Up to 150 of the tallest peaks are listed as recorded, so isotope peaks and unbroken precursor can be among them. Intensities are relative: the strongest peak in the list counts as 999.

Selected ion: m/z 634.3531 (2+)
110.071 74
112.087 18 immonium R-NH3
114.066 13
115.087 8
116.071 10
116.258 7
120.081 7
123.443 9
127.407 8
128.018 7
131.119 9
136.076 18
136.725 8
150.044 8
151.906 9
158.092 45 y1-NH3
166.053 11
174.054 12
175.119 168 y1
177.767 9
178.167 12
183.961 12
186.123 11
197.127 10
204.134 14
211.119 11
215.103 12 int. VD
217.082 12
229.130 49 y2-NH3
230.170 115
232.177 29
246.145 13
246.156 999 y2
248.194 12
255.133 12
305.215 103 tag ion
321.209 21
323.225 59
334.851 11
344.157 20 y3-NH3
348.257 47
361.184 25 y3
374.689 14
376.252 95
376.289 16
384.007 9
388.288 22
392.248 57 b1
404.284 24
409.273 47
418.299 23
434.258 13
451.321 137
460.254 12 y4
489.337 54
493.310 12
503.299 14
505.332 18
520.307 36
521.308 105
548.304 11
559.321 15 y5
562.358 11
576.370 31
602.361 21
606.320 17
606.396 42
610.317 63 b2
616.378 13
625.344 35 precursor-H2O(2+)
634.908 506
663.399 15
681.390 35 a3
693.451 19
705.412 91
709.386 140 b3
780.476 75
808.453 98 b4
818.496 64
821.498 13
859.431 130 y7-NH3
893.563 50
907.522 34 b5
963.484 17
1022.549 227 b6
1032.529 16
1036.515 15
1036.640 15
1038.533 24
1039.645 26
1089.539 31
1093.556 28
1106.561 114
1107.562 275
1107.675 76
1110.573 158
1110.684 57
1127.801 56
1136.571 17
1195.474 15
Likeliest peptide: [+304.2071]-SW[+31.9898]VVVDAR, 90%
Precursor mass error: +1.9 ppm
Explained intensity: 42%
Bonds covered: 7 of 7
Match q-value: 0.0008
From protein: X-ray repair cross-complementing protein 5 (Xrcc5, P27641)
Organism: Mus musculus
Observed mass: 1266.692 Da

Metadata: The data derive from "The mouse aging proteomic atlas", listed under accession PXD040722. The origin of the sample is Mus musculus. Sample details: strain: C57BL/6J; genotype: wild type; mixed in run: ages 6, 15, 24 and 30 months. Peptides were generated by digestion with trypsin. MS used: Orbitrap Fusion Lumos.